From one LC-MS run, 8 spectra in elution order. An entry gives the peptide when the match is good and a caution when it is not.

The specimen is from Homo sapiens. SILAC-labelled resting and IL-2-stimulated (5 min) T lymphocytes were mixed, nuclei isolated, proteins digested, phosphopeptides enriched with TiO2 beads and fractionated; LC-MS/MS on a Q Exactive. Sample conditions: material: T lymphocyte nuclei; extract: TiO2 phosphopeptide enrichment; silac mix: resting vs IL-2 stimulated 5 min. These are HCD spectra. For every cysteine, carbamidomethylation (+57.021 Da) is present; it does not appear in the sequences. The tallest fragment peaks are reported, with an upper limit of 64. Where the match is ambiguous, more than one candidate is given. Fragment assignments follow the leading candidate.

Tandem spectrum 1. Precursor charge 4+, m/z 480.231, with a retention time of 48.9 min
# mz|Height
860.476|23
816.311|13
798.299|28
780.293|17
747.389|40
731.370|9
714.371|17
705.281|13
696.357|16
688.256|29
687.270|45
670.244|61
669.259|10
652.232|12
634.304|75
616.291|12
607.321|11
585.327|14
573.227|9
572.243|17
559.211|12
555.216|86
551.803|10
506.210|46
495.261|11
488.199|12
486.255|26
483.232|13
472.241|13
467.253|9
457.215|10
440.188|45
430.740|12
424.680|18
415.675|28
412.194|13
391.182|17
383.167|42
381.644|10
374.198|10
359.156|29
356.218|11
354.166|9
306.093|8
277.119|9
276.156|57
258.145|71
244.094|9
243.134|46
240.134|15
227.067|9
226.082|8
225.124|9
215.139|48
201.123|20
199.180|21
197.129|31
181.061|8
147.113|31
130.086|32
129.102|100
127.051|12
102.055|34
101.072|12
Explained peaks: 101.072 [imm. Q], 102.055 [a1], 129.102 [y1-H2O], 130.086 [y1-NH3], 147.113 [y1], 215.139 [internal-LE-CO], 225.124 [internal-LE-H2O], 227.067 [b2-H2O], 243.134 [internal-LE], 244.094 [internal-DQ], 258.145 [y2-H2O], 276.156 [y2], 356.218 [internal-LEL], 359.156 [internal-KDD], 374.198 [y6 2+], 383.167 [b3-H2O], 391.182 [y3], 430.740 [y7 2+], 440.188 [b4-H2O], 472.241 [internal-IKDD], 486.255 [y8-H2O 2+], 488.199 [y4-H2O], 495.261 [y8 2+], 506.210 [y4], 551.803 [y9 2+], 555.216 [b5-H2O], 573.227 [b5], 607.321 [y10-NH3 2+], 616.291 [y5-H2O], 634.304 [y5], 670.244 [b6-H2O], 688.256 [b6], 747.389 [y6], 798.299 [b7-H2O], 816.311 [b7], 860.476 [y7]
Matches:
1) EDRGDDQLELIKDDEK | 99%
Modifications: none | Molecular formula: C78H128N22O34 | Order not fixed by the main ion series: E1-D5

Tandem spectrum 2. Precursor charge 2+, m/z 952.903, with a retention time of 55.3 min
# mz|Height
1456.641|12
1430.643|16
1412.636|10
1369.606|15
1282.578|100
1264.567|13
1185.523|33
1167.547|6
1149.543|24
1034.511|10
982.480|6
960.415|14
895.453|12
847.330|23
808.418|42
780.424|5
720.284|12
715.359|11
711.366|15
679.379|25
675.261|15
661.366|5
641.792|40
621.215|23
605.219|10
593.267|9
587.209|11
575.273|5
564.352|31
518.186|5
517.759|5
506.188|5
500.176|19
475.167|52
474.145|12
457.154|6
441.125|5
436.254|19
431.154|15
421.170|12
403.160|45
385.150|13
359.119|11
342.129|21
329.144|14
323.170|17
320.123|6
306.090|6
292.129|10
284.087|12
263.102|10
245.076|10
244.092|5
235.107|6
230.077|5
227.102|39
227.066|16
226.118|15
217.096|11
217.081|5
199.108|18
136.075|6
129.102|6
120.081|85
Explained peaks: 120.081 [imm. F], 199.108 [internal-EP-CO], 217.081 [a2], 217.096 [internal-FS-H2O], 226.118 [internal-PQ], 227.066 [b2-H2O], 227.102 [internal-EP], 235.107 [internal-FS], 245.076 [b2], 284.087 [b3-H2O], 292.129 [internal-GFS], 320.123 [internal-N(deam)GF], 323.170 [internal-PPQ], 342.129 [internal-DEP], 431.154 [b4-H2O], 436.254 [internal-PPQI], 457.154 [y4-H2O], 475.167 [y4], 518.186 [b5-H2O], 564.352 [internal-PPQIK], 593.267 [y10 2+], 605.219 [b6-H2O], 641.792 [y11 2+], 679.379 [internal-PPQIKD], 711.366 [internal-PQIKDE], 720.284 [b7], 847.330 [y7], 960.415 [y8], 1185.523 [y10], 1264.567 [y11-H2O], 1282.578 [y11], 1369.606 [y12], 1412.636 [b13-H2O], 1430.643 [b13], 1456.641 [y13]
Matches:
1) EN(deam)GFSSPPQIKDEPEDD | 99%
Modifications: deamidation on N2 | Molecular formula: C80H117N19O35 | Order not fixed by the main ion series: E1-N2, G3-F4, P8-Q9, K11-E13, P14-D17

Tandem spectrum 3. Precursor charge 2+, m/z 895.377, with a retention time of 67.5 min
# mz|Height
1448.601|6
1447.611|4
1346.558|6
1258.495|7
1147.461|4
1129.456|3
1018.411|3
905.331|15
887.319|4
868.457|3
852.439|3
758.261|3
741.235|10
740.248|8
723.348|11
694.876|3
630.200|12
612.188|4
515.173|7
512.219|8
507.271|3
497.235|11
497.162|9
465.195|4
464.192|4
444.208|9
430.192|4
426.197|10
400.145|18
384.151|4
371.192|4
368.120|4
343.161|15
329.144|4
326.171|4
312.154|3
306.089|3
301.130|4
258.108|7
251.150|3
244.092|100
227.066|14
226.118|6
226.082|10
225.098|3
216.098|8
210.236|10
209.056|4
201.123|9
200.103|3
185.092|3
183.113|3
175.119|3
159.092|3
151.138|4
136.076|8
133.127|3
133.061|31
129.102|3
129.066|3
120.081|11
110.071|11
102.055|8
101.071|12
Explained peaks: 101.071 [imm. Q], 102.055 [imm. E], 110.071 [imm. H], 120.081 [imm. F], 183.113 [internal-VT-H2O], 200.103 [internal-AQ], 201.123 [internal-VT], 216.098 [a2], 226.082 [b2-H2O], 227.066 [b2-NH3], 244.092 [b2], 258.108 [internal-QE], 329.144 [internal-AQE], 343.161 [b3], 368.120 [internal-DN(deam)H], 371.192 [internal-QEI], 400.145 [y3], 426.197 [b4-H2O], 430.192 [internal-TAQE], 444.208 [b4], 497.162 [y4-H2O], 497.235 [b5-H2O], 515.173 [y4], 612.188 [y5-H2O], 630.200 [y5], 740.248 [y6-H2O], 741.235 [y6-NH3], 758.261 [y6], 887.319 [y7-H2O], 905.331 [y7], 1018.411 [y8], 1129.456 [y9-H2O], 1147.461 [y9], 1258.495 [y10-NH3], 1346.558 [y11], 1447.611 [y12]
Matches:
1) DQVTAQEIFQDN(deam)HED | 99%
Modifications: deamidation on N12 | Molecular formula: C74H108N20O32 | Order not fixed by the main ion series: D1-Q2, A5-Q6, H13-D15

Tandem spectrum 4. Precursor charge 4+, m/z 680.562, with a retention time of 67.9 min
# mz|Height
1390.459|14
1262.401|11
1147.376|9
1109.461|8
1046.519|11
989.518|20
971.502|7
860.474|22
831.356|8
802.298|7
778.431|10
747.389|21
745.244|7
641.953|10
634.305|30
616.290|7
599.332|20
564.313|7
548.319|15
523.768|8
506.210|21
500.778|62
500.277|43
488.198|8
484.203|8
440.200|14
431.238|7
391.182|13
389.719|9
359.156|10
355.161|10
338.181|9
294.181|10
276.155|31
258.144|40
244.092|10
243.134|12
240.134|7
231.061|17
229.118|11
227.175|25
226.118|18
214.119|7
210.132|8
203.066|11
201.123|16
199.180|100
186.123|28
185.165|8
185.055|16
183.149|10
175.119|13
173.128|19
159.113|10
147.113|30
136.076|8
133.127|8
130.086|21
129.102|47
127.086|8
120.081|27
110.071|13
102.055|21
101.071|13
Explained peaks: 101.071 [imm. Q], 102.055 [imm. E], 129.102 [y1-H2O], 130.086 [y1-NH3], 147.113 [y1], 199.180 [a2], 227.175 [b2], 258.144 [y2-H2O], 276.155 [y2], 359.156 [internal-KDD], 391.182 [y3], 488.198 [y4-H2O], 506.210 [y4], 616.290 [y5-H2O], 634.305 [y5], 747.389 [y6], 831.356 [y21 3+], 860.474 [y7], 971.502 [y8-H2O], 989.518 [y8]
Matches:
1) LLDDDDNEDRGDDQLELIKDDEK selected as M+1 | 90%
Modifications: none | Molecular formula: C110H176N30O50 | Order not fixed by the main ion series: D3-L15

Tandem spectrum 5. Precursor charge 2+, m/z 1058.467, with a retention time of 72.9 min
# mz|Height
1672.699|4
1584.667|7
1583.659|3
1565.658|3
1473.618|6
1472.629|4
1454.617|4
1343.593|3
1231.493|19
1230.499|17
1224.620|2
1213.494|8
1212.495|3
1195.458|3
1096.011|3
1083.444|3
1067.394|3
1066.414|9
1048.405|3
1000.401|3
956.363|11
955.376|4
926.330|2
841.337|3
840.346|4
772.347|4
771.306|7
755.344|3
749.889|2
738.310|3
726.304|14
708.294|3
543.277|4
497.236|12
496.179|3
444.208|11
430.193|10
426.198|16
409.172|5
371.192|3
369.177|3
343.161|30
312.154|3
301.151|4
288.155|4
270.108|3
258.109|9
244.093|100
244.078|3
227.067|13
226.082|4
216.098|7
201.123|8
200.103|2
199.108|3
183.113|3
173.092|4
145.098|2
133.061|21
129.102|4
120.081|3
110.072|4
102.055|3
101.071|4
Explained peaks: 101.071 [imm. Q], 102.055 [imm. E], 110.072 [imm. H], 120.081 [imm. F], 173.092 [y2-H2O], 183.113 [internal-VT-H2O], 199.108 [internal-PT], 200.103 [internal-AQ], 201.123 [internal-VT], 216.098 [a2], 226.082 [b2-H2O], 227.067 [b2-NH3], 244.093 [b2], 258.109 [internal-QE], 270.108 [internal-DGP], 288.155 [y3], 301.151 [internal-TAQ], 343.161 [b3], 371.192 [internal-QEI], 426.198 [b4-H2O], 430.193 [internal-TAQE], 444.208 [b4], 496.179 [internal-DNHE], 497.236 [b5-H2O], 708.294 [y7-H2O], 726.304 [y7], 772.347 [b7], 840.346 [y8], 955.376 [y9], 1066.414 [y10-NH3], 1212.495 [y11-H2O], 1213.494 [y11-H2O M+1], 1230.499 [y11], 1231.493 [y11 M+1], 1343.593 [y12], 1454.617 [y13-H2O], 1472.629 [y13], 1583.659 [y14-NH3], 1584.667 [y14-NH3 M+1]
Matches:
1) DQVTAQEIFQDNHEDGPTA selected as M+1 | 90%
Modifications: none | Molecular formula: C88H131N25O36 | Order not fixed by the main ion series: D1-Q2, A5-Q6, F9-Q10, H13-G16, P17-A19

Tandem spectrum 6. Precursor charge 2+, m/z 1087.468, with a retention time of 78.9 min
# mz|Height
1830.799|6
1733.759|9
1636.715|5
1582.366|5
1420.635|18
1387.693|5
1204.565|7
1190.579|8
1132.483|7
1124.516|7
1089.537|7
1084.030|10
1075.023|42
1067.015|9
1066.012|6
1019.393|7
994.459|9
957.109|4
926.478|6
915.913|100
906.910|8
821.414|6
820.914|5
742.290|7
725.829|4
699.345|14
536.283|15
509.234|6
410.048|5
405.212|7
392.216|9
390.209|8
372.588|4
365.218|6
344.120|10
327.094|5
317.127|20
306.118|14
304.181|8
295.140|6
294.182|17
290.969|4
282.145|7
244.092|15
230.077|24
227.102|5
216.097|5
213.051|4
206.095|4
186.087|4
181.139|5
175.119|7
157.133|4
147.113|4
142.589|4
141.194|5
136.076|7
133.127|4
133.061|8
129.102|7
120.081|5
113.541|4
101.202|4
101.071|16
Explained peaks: 101.071 [imm. Q], 120.081 [imm. F], 129.102 [y1-H2O], 136.076 [imm. Y], 147.113 [y1], 213.051 [b2-NH3], 230.077 [b2], 282.145 [internal-PPS], 294.182 [y2], 327.094 [b3-NH3], 344.120 [b3], 405.212 [y3-NH3], 536.283 [y4], 699.345 [y5], 906.910 [y15-H2O 2+], 915.913 [y15 2+], 926.478 [y7], 1089.537 [y8], 1204.565 [y9], 1420.635 [y11], 1636.715 [y13], 1733.759 [y14]
Matches:
1) N(deam)NNPPSESEDYNLYNQFK | 55%
2) NN(deam)NPPSESEDYNLYNQFK | 40%
Positional isomers that this scan does not fully resolve.

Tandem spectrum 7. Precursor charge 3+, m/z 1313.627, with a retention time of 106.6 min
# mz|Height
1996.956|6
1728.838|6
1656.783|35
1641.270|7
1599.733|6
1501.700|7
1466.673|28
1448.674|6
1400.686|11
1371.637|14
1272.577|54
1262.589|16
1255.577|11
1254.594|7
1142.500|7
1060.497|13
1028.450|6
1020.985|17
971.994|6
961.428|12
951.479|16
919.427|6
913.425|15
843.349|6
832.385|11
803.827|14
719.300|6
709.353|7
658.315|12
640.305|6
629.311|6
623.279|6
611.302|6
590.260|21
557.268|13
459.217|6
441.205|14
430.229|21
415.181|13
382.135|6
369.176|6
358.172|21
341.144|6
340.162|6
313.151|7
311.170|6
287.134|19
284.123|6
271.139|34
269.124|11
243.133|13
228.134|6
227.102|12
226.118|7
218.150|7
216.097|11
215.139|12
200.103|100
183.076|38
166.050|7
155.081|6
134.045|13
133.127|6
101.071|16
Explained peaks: 101.071 [imm. Q], 134.045 [y1], 183.076 [b2-NH3], 200.103 [b2], 215.139 [internal-LT], 216.097 [internal-SQ], 228.134 [internal-NL], 243.133 [internal-IE], 269.124 [internal-QAS-H2O], 271.139 [b3], 287.134 [internal-QAS], 311.170 [internal-PVN], 340.162 [b4-H2O], 341.144 [b4-NH3], 358.172 [b4], 382.135 [internal-DHE], 557.268 [b6], 629.311 [y6-H2O], 640.305 [b7-H2O], 658.315 [b7], 913.425 [y8], 1020.985 [b19-NH3 2+], 1028.450 [y9], 1142.500 [y10], 1255.577 [y11], 1448.674 [y13-H2O], 1466.673 [y13]
Matches:
1) AQASQATPVNLTNHSYFNLAGQASPNINDHEVTIEAD selected as M+1 | 40%
2) AQASQATPVNLTNHSYFN(deam)LAGQASPNINDHEVTIEAD | 15%
3) AQASQATPVNLTN(deam)HSYFNLAGQASPNINDHEVTIEAD | 10%
4) AQASQATPVN(deam)LTNHSYFNLAGQASPNINDHEVTIEAD | 10%

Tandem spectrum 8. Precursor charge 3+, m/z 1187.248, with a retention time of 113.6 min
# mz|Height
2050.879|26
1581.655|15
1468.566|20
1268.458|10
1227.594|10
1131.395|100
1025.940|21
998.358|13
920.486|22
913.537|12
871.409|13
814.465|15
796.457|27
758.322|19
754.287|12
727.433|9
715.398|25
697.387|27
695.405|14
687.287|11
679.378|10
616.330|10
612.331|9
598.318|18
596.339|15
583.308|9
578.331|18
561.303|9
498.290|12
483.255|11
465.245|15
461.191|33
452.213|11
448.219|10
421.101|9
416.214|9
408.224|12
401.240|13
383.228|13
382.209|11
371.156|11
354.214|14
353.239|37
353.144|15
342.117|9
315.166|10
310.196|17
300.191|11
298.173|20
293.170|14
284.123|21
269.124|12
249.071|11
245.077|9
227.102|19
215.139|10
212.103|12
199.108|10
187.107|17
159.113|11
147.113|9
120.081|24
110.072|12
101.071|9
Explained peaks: 101.071 [imm. Q], 110.072 [imm. H], 159.113 [a2], 187.107 [b2], 199.108 [internal-PE-CO], 212.103 [internal-PN], 215.139 [internal-LT], 227.102 [internal-PE], 245.077 [internal-ED], 249.071 [y2], 269.124 [internal-GPN], 284.123 [internal-PEG], 300.191 [b3], 315.166 [internal-SQV], 371.156 [internal-PEGS], 382.209 [internal-GPNI], 383.228 [b4-H2O], 401.240 [b4], 416.214 [internal-TSQV], 583.308 [internal-PEGSVI], 598.318 [b6-H2O], 616.330 [b6], 697.387 [b7-H2O], 715.398 [b7], 796.457 [b8-H2O], 814.465 [b8], 913.537 [b9], 1025.940 [y19 2+], 1131.395 [y10], 1268.458 [y11], 1468.566 [y13], 1581.655 [y14], 2050.879 [y19]
Matches:
1) SVLTSQVVVGPNITLPEGSVISLHPPDAEEDEDD selected as M+1 | 75%
2) SVLTSQVVVGPN(deam)ITLPEGSVISLHPPDAEEDEDD | 15%
The extra dalton could be deamidation or an isotope peak.